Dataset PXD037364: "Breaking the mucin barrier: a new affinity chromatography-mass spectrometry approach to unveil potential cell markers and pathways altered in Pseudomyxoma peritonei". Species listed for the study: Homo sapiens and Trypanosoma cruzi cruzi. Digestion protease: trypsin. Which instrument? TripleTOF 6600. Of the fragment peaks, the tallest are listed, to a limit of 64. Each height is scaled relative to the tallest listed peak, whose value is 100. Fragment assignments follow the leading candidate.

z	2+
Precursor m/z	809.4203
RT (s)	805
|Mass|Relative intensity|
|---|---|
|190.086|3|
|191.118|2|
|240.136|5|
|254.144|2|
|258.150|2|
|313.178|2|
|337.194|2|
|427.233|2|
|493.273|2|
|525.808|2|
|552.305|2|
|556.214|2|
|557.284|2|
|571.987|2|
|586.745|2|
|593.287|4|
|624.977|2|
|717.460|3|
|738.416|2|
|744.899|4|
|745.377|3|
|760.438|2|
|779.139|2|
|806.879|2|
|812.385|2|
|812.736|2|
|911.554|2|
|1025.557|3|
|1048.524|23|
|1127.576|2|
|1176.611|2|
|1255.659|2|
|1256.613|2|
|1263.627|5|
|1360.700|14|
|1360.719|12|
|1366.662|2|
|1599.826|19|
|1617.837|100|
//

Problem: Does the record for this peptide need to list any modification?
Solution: No.

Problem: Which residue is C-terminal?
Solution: Lysine, i.e. K.

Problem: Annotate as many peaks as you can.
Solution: 593.287 [y5]; 1048.524 [y9]; 1176.611 [y10]; 1263.627 [y11]; 1360.700 [y12]; 744.899 [y13++]; 1025.557 [b9]; 1255.659 [b11]; 240.136 [b2-H2O]; 552.305 [b5-H2O]; 1366.662 [b12-H2O]; 1617.837 [parent]

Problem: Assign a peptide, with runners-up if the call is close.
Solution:
1) EKPSKPTEKTEESK 99%

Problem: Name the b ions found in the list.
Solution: b9 and b11.

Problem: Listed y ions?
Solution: y5, y9, y10, y11, y12 and y13.